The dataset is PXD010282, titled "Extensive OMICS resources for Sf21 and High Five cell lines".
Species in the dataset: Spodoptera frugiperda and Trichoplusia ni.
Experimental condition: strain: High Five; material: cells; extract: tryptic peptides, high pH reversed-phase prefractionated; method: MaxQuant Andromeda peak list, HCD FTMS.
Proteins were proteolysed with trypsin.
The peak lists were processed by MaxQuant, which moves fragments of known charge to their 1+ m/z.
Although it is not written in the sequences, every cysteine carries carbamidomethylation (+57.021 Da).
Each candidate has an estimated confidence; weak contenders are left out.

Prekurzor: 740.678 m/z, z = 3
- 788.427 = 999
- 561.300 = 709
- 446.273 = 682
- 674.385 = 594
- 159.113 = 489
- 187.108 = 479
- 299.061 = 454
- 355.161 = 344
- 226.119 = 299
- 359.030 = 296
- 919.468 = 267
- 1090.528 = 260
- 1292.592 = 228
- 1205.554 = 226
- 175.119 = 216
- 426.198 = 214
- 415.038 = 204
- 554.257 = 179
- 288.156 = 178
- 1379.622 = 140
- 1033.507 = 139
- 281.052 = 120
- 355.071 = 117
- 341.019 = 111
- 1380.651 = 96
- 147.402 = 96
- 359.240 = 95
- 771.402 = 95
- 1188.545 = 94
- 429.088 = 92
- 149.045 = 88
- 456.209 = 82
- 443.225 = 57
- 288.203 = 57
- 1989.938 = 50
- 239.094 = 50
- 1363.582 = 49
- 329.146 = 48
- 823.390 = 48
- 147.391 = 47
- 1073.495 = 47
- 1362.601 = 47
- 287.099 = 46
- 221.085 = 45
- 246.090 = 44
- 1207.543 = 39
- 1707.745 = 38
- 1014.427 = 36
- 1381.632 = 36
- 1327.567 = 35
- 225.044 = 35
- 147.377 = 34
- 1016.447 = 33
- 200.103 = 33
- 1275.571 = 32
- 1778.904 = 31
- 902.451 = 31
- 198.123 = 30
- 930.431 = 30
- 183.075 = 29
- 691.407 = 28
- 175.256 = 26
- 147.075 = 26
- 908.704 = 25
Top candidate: SVTPQEAQSSN(deam)GNMNLDSAIR (99%)
PTMs: deamidation on N11; Chemical formula: C88H146N28O37S; Monoisotopic mass: 2219.0124 Da; Matched intensity: 74%; Stretches of unproven order: S1-V2, P4-Q8
Labelled peaks:
175.119  y1+ +R
288.203  y2+ +I
359.240  y3+ +A
446.273  y4+ +S
561.300  y5+ +D
674.385  y6+ +L
788.427  y7+ +N
919.468  y8+ +M
1033.507  y9+ +N
1090.528  y10+ +G
1205.554  y11+ +N(deam)
1292.592  y12+ +S
1379.622  y13+ +S
187.108  b2+ +SV
288.156  b3+ +T
771.402  y7-NH3+
1275.571  y12-NH3+
1362.601  y13-NH3+
823.390  b8-H2O+
159.113  a2+
198.123  internal PQ-CO
200.103  internal AQ
226.119  internal PQ
246.090  internal NM
287.099  internal N(deam)GN
329.146  internal QEA
355.161  internal PQE
426.198  internal PQEA
456.209  internal TPQE
554.257  internal PQEAQ